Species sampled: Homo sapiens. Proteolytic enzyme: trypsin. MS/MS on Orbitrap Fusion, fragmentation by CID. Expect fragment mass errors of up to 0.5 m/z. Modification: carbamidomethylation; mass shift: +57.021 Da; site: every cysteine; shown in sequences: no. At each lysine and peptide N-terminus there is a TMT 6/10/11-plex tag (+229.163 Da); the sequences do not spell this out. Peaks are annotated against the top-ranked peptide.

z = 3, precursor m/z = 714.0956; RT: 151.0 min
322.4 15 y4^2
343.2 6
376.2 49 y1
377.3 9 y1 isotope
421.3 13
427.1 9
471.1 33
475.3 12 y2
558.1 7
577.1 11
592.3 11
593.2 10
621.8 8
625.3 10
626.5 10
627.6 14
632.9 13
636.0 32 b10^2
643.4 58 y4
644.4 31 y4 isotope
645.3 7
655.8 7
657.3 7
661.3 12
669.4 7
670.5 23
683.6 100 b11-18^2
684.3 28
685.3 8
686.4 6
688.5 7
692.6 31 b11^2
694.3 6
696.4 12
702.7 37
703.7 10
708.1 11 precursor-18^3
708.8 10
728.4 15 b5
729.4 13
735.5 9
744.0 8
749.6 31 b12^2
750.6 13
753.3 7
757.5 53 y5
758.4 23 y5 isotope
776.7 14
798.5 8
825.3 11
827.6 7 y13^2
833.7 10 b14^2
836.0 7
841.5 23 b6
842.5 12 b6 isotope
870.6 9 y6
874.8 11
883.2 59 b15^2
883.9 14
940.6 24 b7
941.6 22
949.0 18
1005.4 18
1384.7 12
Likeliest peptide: ASVQLLVQDSLNPAVK - 0.99
PTMs: only the fixed ones
Theoretical neutral mass: 2139.2669 Da
Bond coverage: 9 of 15
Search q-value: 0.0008
Protein match: Integrin alpha-IIb (ITGA2B, P08514)
Stretches of unproven order: A1-V3, Q4-L5, Q8-S10, P13-A14